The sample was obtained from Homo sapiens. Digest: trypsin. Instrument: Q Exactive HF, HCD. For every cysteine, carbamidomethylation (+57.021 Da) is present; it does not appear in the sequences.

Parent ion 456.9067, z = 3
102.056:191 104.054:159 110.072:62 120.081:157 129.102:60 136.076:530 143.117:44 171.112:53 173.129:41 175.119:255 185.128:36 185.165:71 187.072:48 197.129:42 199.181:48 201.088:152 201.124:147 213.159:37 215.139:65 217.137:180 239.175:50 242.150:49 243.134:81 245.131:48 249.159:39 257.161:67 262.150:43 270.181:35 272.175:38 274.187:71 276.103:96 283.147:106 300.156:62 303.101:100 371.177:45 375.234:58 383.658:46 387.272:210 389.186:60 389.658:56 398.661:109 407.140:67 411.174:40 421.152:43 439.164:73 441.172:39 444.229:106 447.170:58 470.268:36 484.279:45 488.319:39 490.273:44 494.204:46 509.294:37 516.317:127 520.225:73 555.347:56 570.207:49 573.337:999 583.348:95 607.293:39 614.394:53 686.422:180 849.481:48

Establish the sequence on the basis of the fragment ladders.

Precursor (3+) at m/z 456.9067: neutral mass 1367.698 Da.

y series | from C-terminus | start H2O + H+ (19.018):
y1 175.119: +156.101 = R
y2 274.187: +99.068 = V
y3 387.272: +113.085 = L/I
y4 516.317: +129.045 = E
y5 573.337: +57.020 = G
y6 686.422: +113.085 = L/I
y7 849.481: +163.059 = Y
Going from the last y ion to the whole peptide (MH+): 519.22 = an open gap

b series, reading in from the N-terminus, initial value a proton (1.007):
b2 245.131: +244.124 = possibly F + P, or L/I + M (order not shown)
b4 389.186: +144.055 = possibly G + S (order not shown)
b5 520.225: +131.039 = M

Partial sequence: [244.124 Da][144.055 Da]MYLGELVR. L = Leu or Ile.

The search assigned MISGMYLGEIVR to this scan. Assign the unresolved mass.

- MI: calculated 244.125, observed 244.124
- SG: calculated 144.053, observed 144.055
Calculated mass 1367.694 Da; observed 1367.698 Da.

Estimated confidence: 99%
Ion assignments:
y1: 175.12
y2: 274.19
y3: 387.27
y4: 516.32
y5: 573.34
y6: 686.42
y7: 849.48
b2: 245.13
b4: 389.19
b5: 520.23
y2-NH3: 257.16
b4-H2O: 371.18
a2: 217.14
int(LG-CO): 143.12
int(LG): 171.11
int(IS-CO): 173.13
int(IV-CO): 185.17
int(GE): 187.07
int(IS): 201.12
int(IV): 213.16
int(EI-CO): 215.14
int(EI): 243.13
int(SGM): 276.10
int(LGE): 300.16
int(SGMY): 439.16
Imm-E: 102.06
Imm-M: 104.05
Imm-Y: 136.08